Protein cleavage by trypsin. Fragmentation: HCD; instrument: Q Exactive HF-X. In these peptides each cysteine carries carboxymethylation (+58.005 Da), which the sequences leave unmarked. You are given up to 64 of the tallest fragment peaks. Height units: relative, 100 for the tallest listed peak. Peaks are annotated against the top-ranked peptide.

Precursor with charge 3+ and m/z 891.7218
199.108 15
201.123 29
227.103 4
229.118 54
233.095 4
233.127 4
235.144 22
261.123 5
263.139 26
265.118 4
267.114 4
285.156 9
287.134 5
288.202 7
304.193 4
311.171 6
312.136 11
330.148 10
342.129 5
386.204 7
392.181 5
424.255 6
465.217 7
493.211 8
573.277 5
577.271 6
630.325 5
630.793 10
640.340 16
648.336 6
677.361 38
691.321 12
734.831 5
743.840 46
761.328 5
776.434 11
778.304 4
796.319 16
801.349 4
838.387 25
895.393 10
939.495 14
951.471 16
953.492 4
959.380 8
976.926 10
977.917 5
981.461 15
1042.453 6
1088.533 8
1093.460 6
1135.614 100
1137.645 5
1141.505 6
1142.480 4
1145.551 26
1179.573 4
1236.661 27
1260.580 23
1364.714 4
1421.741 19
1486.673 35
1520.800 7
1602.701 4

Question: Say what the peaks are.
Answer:
* 199.11 = int. PT
* 201.12 = a2
* 227.10 = int. PE
* 229.12 = b2
* 233.10 = int. TM
* 233.13 = int. YP-CO
* 261.12 = int. YP
* 312.14 = int. PTM-H2O
* 330.15 = int. PTM
* 342.13 = int. DPE
* 392.18 = b3
* 493.21 = int. YPTM
* 573.28 = y9^2
* 577.27 = y4
* 630.79 = y10^2
* 691.32 = y5
* 734.83 = y12-H2O^2
* 743.84 = y12^2
* 761.33 = y19^3
* 801.35 = y13^2
* 838.39 = y6
* 895.39 = y15^2
* 951.47 = y7
* 976.93 = y16^2
* 1042.45 = y17^2
* 1088.53 = y8
* 1141.51 = y19^2
* 1145.55 = y9
* 1260.58 = y10
* 1486.67 = y12

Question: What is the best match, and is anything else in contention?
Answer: VEYPTMYSTDPEN[Deamidated]GHLFNCIQR 99%